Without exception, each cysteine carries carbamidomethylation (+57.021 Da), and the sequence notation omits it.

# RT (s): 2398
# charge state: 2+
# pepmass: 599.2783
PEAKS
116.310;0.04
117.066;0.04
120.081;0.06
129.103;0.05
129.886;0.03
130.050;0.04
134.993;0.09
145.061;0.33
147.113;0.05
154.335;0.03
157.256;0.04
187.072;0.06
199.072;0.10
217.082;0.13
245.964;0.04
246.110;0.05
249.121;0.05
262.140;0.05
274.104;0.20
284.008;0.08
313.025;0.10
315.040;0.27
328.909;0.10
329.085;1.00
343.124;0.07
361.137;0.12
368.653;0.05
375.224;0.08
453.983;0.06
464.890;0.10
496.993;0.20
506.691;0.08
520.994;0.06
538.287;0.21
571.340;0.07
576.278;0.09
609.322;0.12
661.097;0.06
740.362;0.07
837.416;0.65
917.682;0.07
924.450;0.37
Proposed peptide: SGESPMAYLN[+0.9840]K
ID confidence: firm, 99%
Modifications: deamidation on N10; Precursor error: +3.1 ppm; Explained intensity: 49%; Backbone bonds with an ion: 9 of 10; Protein: Grainyhead-like protein 3 homolog (GRHL3, Q8TE85); Position in protein: 245-255; Organism: Homo sapiens; Observed mass: 1196.542 Da; Order not fixed by the main ion series: S1-G2
Fragment assignments: 117.066 a_2 | 129.103 y_1-18 | 145.061 b_2 | 147.113 y_1 | 187.072 int(GE) | 199.072 int(ES-18) | 217.082 int(ES) | 246.110 a_3 | 262.140 y_2 | 274.104 b_3 | 343.124 b_4-18 | 361.137 b_4 | 375.224 y_3 | 538.287 y_4 | 609.322 y_5 | 740.362 y_6 | 837.416 y_7 | 924.450 y_8

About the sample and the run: Origin (species): Homo sapiens. Digested with trypsin. The fragments were produced by HCD.